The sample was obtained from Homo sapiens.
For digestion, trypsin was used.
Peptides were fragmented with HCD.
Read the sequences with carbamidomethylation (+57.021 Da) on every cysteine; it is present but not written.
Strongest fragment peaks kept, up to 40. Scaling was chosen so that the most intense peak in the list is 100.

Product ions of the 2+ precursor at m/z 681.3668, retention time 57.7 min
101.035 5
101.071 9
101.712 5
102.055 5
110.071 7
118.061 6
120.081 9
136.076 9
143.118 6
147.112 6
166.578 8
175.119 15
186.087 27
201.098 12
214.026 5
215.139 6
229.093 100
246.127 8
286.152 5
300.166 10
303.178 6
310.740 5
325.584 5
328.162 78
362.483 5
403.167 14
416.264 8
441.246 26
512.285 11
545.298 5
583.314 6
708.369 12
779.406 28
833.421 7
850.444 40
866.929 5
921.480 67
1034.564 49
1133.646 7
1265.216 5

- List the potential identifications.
  [Carbamyl]-GQVLAAAYELQR
Posterior probability: 0.99

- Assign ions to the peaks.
  b1 at 101.035; imm Q at 101.071; imm E at 102.055; imm Y at 136.076; y1 at 175.119; a2 at 201.098; b2 at 229.093; y2-17 at 286.152; a3 at 300.166; y2 at 303.178; b3 at 328.162; y3 at 416.264; b4 at 441.246; b5 at 512.285; y5 at 708.369; y6 at 779.406; y7-17 at 833.421; y7 at 850.444; y8 at 921.480; y9 at 1034.564

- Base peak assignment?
  Ion: b2. m/z: 229.093. Corresponds to the first 2 residues (GQ), charge 1+.

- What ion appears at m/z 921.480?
  Assignment for m/z 921.480: y8, i.e. the last 8 residues (AAAYELQR), charge 1+.

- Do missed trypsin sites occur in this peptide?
  The peptide contains none.